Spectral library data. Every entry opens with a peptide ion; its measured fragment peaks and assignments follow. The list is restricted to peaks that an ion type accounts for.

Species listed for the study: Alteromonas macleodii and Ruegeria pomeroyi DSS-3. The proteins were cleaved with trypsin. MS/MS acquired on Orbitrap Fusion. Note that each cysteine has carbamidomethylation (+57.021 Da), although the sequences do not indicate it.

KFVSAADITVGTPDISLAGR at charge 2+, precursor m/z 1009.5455
- m/z 175.1184: 262 y(1)
- m/z 213.0865: 157 internal PD
- m/z 232.1397: 78 y(2)
- m/z 276.1688: 133 b(2)
- m/z 303.1763: 79 y(3)
- m/z 314.1341: 58 internal TPD
- m/z 326.1724: 55 internal PDI
- m/z 345.1390: 154 internal SAAD
- m/z 357.2244: 291 b(3)-18
- m/z 375.2394: 248 b(3)
- m/z 416.2620: 55 y(4)
- m/z 462.2719: 80 b(4)
- m/z 503.2939: 91 y(5)
- m/z 533.3118: 269 b(5)
- m/z 604.3497: 306 b(6)
- m/z 616.3771: 659 y(6)
- m/z 701.3609: 72 b(7)-18
- m/z 719.3755: 326 b(7)
- m/z 828.4566: 594 y(8)
- m/z 832.4499: 250 b(8)
- m/z 915.4916: 71 b(9)-18
- m/z 929.4986: 170 y(9)
- m/z 969.4855: 67 y(10)-17
- m/z 986.5239: 929 y(10)
- m/z 1001.0436: 152 p-17^2
- m/z 1032.5681: 148 b(10)
- m/z 1085.5909: 476 y(11)
- m/z 1186.6403: 999 y(12)
- m/z 1299.7274: 447 y(13)
- m/z 1300.7269: 474 y(13) iso1
- m/z 1414.7507: 469 y(14)
- m/z 1485.7821: 488 y(15)
- m/z 1556.8180: 182 y(16)
- m/z 1643.8654: 551 y(17)
- m/z 1742.9370: 275 y(18)
ID confidence: 99%

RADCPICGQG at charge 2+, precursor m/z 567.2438
- m/z 186.0869: 413 y(2)-18
- m/z 187.0711: 383 y(2)-17
- m/z 204.0977: 149 y(2)
- m/z 218.0589: 200 internal CG
- m/z 244.0923: 229 y(3)-17
- m/z 261.1178: 83 y(3)
- m/z 300.6305: 118 b(5)^2
- m/z 343.1732: 849 b(3)
- m/z 346.1175: 275 internal CGQ
- m/z 357.1727: 79 b(6)^2
- m/z 371.1768: 62 internal CPI
- m/z 403.1384: 45 y(4)-18
- m/z 404.1223: 151 y(4)-17
- m/z 421.1497: 124 y(4)
- m/z 475.2067: 53 a(4)
- m/z 503.2021: 742 b(4)
- m/z 600.2550: 90 b(5)
- m/z 631.2842: 49 y(6)
- m/z 685.3430: 790 a(6)
- m/z 713.3380: 999 b(6)
- m/z 845.3748: 220 a(7)
- m/z 873.3681: 367 b(7)
- m/z 902.3957: 123 a(8)
- m/z 930.3900: 171 b(8)
ID confidence: 99%

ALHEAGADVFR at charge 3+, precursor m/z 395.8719
- m/z 157.1335: 42 a(2)
- m/z 158.0923: 91 y(1)-17
- m/z 175.1189: 371 y(1)
- m/z 187.1075: 200 internal DV-28
- m/z 215.1026: 43 internal DV
- m/z 223.1552: 48 internal LH-28
- m/z 239.1139: 43 internal HE-28
- m/z 249.0979: 124 internal HE-18
- m/z 251.1498: 104 internal LH
- m/z 267.1085: 207 internal HE
- m/z 304.1776: 104 b(3)-18
- m/z 305.1594: 191 y(2)-17
- m/z 320.1356: 67 internal HEA-18
- m/z 322.1869: 999 b(3)
- m/z 338.1451: 36 internal HEA
- m/z 362.1810: 36 internal LHE-18
- m/z 380.1924: 114 internal LHE
- m/z 421.2563: 442 y(3)
- m/z 451.2297: 161 b(4)
- m/z 518.2740: 51 y(4)-18
- m/z 519.2614: 35 y(4)-17
- m/z 522.2666: 80 b(5)
- m/z 536.2840: 428 y(4)
- m/z 551.2936: 56 a(6)
- m/z 579.2881: 233 b(6)
- m/z 607.3203: 42 y(5)
- m/z 622.3320: 34 a(7)
- m/z 650.3242: 67 b(7)
- m/z 765.3509: 63 b(8)
ID confidence: 99%

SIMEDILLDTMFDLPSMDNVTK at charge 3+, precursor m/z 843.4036
- m/z 157.0964: 55 internal PS-28
- m/z 173.1279: 381 a(2)
- m/z 185.0912: 50 internal PS
- m/z 199.1797: 64 internal IL-28
- m/z 201.1228: 268 b(2)
- m/z 205.0993: 47 internal TM-28
- m/z 217.0807: 49 internal DT
- m/z 227.1740: 53 internal IL
- m/z 229.1176: 102 internal DI
- m/z 233.0953: 79 internal TM
- m/z 245.0749: 42 internal ED
- m/z 247.0740: 84 internal MD
- m/z 248.1595: 105 y(2)
- m/z 261.0898: 91 internal ME
- m/z 263.1011: 93 internal FD
- m/z 330.1648: 59 internal LDT
- m/z 332.1620: 55 b(3)
- m/z 342.2013: 110 internal DIL
- m/z 358.1597: 45 internal EDI
- m/z 376.1163: 205 internal MED
- m/z 394.1427: 92 internal MFD
- m/z 431.1557: 93 internal PSMD
- m/z 443.2493: 45 internal LLDT
- m/z 446.2142: 261 y(8)^2
- m/z 461.2047: 82 b(4)
- m/z 461.2700: 141 y(4)
- m/z 489.2014: 74 internal IMED
- m/z 495.1891: 64 internal DTMF
- m/z 545.1974: 88 internal PSMDN
- m/z 576.2986: 74 y(5)
- m/z 644.2694: 147 internal PSMDNV
- m/z 661.3215: 43 a(6)
- m/z 671.3005: 120 b(6)-18
- m/z 689.3121: 124 b(6)
- m/z 707.3361: 104 y(6)
- m/z 784.3867: 124 b(7)-18
- m/z 794.3674: 174 y(7)
- m/z 802.3952: 133 b(7)
- m/z 874.4021: 63 y(8)-17
- m/z 891.4214: 999 y(8)
- m/z 1004.5042: 131 y(9)
- m/z 1030.5162: 46 b(9)
- m/z 1113.5430: 47 b(10)-18
- m/z 1119.5271: 174 y(10)
- m/z 1266.5959: 157 y(11)
ID confidence: 95%